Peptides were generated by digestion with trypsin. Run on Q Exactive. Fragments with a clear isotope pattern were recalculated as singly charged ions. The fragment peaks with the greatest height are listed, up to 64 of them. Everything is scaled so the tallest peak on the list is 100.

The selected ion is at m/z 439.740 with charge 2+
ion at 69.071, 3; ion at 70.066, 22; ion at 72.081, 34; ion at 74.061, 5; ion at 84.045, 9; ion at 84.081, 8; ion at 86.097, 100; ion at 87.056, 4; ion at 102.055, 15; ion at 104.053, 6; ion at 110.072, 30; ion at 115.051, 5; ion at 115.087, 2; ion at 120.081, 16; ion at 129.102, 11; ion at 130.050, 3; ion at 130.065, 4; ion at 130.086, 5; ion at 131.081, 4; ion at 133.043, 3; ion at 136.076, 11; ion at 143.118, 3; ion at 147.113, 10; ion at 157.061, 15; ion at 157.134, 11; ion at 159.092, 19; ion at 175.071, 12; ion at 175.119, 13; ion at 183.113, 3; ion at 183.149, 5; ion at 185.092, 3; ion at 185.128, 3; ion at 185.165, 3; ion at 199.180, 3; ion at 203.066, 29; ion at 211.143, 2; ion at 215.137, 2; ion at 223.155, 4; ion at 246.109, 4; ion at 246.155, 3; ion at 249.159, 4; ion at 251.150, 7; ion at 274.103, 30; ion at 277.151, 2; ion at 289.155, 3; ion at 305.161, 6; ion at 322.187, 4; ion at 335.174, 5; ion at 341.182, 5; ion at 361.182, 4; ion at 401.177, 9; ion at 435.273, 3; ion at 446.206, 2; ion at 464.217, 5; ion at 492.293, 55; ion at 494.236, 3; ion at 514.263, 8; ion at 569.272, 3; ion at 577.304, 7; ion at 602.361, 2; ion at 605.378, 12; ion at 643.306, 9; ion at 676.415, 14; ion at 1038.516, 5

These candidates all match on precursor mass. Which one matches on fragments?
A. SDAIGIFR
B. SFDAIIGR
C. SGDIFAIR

A
b and y ions with a match: 8 for A, 1 for B and 1 for C.

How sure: 99%
Peak annotations: 86.097 immonium L/I, 120.081 immonium F, 157.134 AI-CO internal, 175.071 a2, 175.119 y1, 185.128 AI internal, 203.066 b2, 246.109 a3, 274.103 b3, 305.161 y2-NH3, 322.187 y2, 435.273 y3, 492.293 y4, 605.378 y5, 676.415 y6